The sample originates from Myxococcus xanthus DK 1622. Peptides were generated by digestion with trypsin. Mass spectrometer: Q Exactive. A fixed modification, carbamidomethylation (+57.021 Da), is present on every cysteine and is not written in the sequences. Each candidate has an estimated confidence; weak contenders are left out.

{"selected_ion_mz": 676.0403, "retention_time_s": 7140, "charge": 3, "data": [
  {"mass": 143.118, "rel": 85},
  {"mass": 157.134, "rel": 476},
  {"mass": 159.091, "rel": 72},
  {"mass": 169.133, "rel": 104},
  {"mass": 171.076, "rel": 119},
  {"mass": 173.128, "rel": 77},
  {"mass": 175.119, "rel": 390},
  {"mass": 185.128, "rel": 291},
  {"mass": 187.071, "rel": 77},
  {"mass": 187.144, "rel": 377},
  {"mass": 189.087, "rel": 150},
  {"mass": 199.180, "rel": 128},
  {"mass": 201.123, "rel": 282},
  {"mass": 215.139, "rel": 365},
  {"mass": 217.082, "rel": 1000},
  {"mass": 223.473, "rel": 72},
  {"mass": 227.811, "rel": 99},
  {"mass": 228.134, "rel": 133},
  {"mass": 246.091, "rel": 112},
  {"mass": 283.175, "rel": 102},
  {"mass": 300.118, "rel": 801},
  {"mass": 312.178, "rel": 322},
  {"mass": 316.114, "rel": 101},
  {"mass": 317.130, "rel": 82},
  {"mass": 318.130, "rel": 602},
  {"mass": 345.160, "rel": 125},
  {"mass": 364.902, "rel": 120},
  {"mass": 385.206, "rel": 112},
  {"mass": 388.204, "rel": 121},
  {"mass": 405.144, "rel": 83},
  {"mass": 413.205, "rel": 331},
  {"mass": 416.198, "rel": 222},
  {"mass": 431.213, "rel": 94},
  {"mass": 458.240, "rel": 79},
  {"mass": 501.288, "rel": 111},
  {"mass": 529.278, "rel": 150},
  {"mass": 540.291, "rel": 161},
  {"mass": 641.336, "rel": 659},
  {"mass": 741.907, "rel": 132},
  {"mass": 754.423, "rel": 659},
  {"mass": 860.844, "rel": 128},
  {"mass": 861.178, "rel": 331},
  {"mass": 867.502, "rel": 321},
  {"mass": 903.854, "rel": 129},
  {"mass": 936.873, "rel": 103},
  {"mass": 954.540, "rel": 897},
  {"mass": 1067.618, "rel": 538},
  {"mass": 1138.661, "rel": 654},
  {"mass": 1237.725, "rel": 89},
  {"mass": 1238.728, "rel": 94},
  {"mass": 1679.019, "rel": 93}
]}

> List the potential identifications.
TDTLLGGMVALSLLTVEHR (confidence 99%)

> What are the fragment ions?
157.134: internal AL-CO
173.128: internal LS-CO
175.119: y1
185.128: internal AL
187.144: internal TL-CO
189.087: a2
201.123: internal LS
215.139: internal TL
217.082: b2
228.134: internal LGG
246.091: internal GGM
300.118: b3-H2O
312.178: y2
318.130: b3
345.160: internal GGMV
413.205: b4-H2O
431.213: b4
540.291: y4
641.336: y5
741.907: y14++
754.423: y6
867.502: y7
954.540: y8
1067.618: y9
1138.661: y10
1237.725: y11
1238.728: y11 M+1

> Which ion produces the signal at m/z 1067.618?
That's y9 at m/z 1067.618, in other words the last 9 residues (LSLLTVEHR), charge 1+.

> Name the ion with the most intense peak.
m/z 217.082 corresponds to b2, i.e. the first 2 residues (TD), charge 1+.

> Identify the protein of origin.
Uncharacterized protein (MXAN_4241, Q1D4K7), residues 221 to 239.

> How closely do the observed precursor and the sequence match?
Computed m/z 676.0382, giving +3.1 ppm error.